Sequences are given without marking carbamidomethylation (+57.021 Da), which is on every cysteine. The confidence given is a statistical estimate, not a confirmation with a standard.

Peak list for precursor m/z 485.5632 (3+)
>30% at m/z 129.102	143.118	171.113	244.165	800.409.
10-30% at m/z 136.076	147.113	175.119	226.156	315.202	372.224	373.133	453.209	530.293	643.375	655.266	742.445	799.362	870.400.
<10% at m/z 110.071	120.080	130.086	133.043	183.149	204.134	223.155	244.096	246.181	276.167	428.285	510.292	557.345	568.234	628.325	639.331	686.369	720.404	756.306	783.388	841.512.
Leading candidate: KQIEEATSDYDR
Confidence in the match: 0.99
Other candidates: none
Formula: C60H95N17O25
Monoisotopic mass: 1453.6685 Da
Mass error: -0.5 ppm
Explained intensity: 18%
Bonds covered: 6 of 11
Precursor neutral mass: 1453.668 Da
Assignments: 800.409 is b7; 175.119 is y1; 655.266 is y5; 453.209 is y3; 136.076 is imm. Y; 568.234 is y4; 120.080 is b2-H2O++; 628.325 is b5; 783.388 is b7-NH3; 756.306 is y6
Probably mixed in: VACETYVK/2 at m/z 485.24, with 147.113 is y1; 171.113 is b2; 246.181 is y2; 510.292 is y4; 639.331 is y5; 799.362 is y6; 870.400 is y7

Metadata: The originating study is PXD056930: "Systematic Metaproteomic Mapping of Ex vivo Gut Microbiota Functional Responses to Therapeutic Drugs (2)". Sample details: organism: human gut metagenome; material: feces (ex vivo cultured gut microbiota). The proteins underwent trypsin digestion. Instrument and fragmentation method: Orbitrap Exploris 480, HCD.